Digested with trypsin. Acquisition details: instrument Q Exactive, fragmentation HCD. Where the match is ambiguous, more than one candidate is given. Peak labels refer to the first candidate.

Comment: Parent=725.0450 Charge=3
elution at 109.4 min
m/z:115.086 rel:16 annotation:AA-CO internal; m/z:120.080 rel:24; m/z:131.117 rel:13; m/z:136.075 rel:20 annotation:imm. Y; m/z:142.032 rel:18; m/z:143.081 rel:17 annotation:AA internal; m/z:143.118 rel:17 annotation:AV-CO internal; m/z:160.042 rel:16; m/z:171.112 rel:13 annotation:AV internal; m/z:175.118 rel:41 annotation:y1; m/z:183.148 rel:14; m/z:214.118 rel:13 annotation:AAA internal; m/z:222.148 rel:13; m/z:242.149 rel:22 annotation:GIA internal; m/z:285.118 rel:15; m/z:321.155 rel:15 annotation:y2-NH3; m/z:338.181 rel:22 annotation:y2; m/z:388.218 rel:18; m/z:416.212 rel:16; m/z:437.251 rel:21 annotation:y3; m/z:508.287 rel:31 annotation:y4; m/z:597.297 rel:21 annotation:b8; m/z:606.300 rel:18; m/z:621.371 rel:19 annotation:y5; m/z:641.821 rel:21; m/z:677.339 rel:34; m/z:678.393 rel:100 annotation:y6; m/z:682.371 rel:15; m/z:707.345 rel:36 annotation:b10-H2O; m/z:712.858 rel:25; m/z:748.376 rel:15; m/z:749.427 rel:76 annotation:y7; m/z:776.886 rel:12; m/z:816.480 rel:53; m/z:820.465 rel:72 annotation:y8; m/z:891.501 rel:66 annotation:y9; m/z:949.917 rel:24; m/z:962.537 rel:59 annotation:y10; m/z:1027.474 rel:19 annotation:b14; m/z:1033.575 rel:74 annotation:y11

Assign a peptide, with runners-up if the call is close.
GGGPGTAVGATGSGIAAAAAGLAVYR (confidence 99%)

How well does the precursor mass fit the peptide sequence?
Using the theoretical m/z of 725.0502, one obtains an error of -7.2 ppm.

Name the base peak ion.
The peak at m/z 678.393 is assigned to y6, which represents the last 6 residues (GLAVYR), charge 1+.

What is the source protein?
SWI/SNF complex subunit SMARCC1 (SMARCC1, Q92922), residues 7 to 32.

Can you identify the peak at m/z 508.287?
Identity of m/z 508.287: y4 - the last 4 residues (AVYR), charge 1+.